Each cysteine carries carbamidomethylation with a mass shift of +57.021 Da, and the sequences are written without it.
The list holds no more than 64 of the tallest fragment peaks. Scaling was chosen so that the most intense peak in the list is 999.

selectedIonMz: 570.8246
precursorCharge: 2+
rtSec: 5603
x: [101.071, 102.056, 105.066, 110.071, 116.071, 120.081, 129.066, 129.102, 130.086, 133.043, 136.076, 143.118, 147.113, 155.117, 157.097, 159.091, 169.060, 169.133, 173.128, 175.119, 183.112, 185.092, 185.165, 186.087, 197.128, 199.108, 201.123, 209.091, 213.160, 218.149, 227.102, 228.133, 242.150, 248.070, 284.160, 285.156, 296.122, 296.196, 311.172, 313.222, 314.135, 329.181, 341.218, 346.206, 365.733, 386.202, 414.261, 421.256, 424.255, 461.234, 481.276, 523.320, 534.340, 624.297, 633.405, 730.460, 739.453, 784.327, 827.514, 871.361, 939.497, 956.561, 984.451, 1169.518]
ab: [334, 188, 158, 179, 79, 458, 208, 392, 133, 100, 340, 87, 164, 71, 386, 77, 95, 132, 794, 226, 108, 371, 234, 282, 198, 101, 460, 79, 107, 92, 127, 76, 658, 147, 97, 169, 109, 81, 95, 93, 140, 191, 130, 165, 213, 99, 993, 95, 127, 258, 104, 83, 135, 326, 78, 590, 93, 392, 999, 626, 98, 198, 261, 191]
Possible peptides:
#1 SPEPPVLFVR (confident, 99%)
PTMs: none; Mass error: +0.7 ppm; Backbone bonds with an ion: 7 of 9; Source protein: GPI ethanolamine phosphate transferase 3, catalytic subunit (Pigo, Q9JJI6); Protein positions: 697-706; Species: Mus musculus; Measured neutral mass: 1139.635 Da
Peak annotations: 102.06 immonium E, 120.08 immonium F, 157.10 a2, 175.12 y1, 185.09 b2, 296.12 b3-H2O, 314.14 b3, 365.73 y6++, 414.26 y7++, 421.26 y3, 534.34 y4, 633.41 y5, 730.46 y6, 827.51 y7, 956.56 y8
Probable co-eluting peptide: GALVTVGQLSCYDQAK/3 at m/z 570.62, with 129.07 b2, 147.11 y1, 218.15 y2, 242.15 b3, 341.22 b4, 346.21 y3, 461.23 y4, 624.30 y5, 784.33 y6, 871.36 y7, 984.45 y8, 1169.52 y10

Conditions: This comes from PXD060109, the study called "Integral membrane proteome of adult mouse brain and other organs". Source species: Mus musculus. Conditions of this sample: genotype: wild type; material: intestine; extract: integral membrane fraction (carbonate-extracted); time: adult. The digest was prepared with trypsin.